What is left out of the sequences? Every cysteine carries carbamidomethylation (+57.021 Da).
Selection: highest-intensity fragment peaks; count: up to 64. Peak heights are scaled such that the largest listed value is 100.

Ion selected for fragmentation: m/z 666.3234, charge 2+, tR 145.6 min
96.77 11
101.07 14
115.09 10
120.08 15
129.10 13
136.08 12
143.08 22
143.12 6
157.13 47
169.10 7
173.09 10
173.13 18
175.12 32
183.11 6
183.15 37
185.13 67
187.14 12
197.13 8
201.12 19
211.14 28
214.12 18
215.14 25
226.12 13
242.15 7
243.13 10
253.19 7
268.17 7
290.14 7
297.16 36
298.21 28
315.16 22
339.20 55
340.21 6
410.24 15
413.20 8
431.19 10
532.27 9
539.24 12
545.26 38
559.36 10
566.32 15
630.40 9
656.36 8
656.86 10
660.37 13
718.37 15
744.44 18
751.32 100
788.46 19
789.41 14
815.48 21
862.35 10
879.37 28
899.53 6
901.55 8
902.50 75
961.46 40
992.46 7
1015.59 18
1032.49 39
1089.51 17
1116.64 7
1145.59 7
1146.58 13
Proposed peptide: ELPIQPDFCGR
ID confidence: firm, 99%
Calculated monoisotopic mass: 1330.6340 Da; Share of listed intensity explained: 31%; Backbone bonds with an ion: 6 of 10; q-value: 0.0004; Precursor neutral mass: 1330.632 Da; Order not fixed by the main ion series: E1-L2, P6-D7, F8-G10
Fragment ions: 751.32 = y(6)+; 339.20 = internal PIQ; 545.26 = y(9)++; 175.12 = y(1)+; 879.37 = y(7)+; 215.14 = a(2)+; 1089.51 = y(9)+; 120.08 = imm. F; 101.07 = imm. Q; 660.37 = b(6)-H2O+; 539.24 = y(4)+; 862.35 = y(7)-NH3+; 243.13 = b(2)+; 431.19 = y(7)-H2O++; 992.46 = y(8)+
Probably co-isolated: AAATISANASAIIR [z=2] - 143.08 = b(2)+; 214.12 = b(3)+; 315.16 = b(4)+; 559.36 = y(5)+; 744.44 = y(7)+; 815.48 = y(8)+; 902.50 = y(9)+; 1015.59 = y(10)+; 1116.64 = y(11)+

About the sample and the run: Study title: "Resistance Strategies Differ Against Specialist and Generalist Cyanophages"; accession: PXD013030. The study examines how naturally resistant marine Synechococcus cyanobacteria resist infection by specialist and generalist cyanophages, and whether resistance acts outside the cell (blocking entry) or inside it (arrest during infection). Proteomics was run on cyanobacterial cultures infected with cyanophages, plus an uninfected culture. The sample: organism: Synechococcus; treatment: cyanophage infection. Digestion: trypsin. MS2 spectra: HCD, acquired on Q Exactive.